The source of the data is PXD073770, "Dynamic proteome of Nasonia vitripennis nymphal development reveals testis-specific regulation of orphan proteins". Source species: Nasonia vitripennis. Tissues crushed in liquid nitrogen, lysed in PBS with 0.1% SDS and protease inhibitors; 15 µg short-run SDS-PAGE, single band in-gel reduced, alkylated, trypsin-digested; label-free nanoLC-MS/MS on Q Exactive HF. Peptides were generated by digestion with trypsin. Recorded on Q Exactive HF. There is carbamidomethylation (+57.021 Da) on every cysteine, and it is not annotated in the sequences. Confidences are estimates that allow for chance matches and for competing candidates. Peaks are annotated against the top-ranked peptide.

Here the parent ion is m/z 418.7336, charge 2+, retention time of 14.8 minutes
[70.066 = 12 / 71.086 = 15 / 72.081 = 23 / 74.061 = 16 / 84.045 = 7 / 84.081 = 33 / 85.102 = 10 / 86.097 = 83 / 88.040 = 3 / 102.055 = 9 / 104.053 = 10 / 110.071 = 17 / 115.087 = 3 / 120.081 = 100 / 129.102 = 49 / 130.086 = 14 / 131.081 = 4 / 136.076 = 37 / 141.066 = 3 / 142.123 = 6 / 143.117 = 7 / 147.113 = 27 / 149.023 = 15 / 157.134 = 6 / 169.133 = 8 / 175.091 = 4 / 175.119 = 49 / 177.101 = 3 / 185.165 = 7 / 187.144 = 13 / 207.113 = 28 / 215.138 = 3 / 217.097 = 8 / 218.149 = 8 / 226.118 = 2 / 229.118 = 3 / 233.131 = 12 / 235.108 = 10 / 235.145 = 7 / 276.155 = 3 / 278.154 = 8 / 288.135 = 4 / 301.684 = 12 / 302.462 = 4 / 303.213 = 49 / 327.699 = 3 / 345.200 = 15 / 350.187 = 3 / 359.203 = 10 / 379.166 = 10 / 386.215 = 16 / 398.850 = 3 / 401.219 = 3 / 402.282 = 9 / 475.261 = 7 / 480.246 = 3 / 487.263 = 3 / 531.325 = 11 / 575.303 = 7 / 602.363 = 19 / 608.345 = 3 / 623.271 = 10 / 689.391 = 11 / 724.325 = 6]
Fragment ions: 175.119 [y(1)]; 303.213 [y(2)]; 402.282 [y(3)]; 531.325 [y(4)]; 602.363 [y(5)]; 301.684 [y(5)(2+)]; 689.391 [y(6)]; 345.200 [y(6)(2+)]; 235.108 [b(2)]; 217.097 [b(2)-H2O]; 288.135 [b(3)-H2O]; 207.113 [a(2)]; 72.081 [immonium V]; 84.045 [immonium E-H2O]; 84.081 [immonium K-NH3]; 102.055 [immonium E]; 120.081 [immonium F]
Candidate peptides:
1. FSAEVKR [0.99]
Modified residues: none
Molecular formula: C37H61N11O11
Calculated mass: 835.4552 Da
Precursor mass error: -3.1 ppm
Matched intensity: 44%
Bonds covered: 6 of 6
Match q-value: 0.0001
Measured neutral mass: 835.453 Da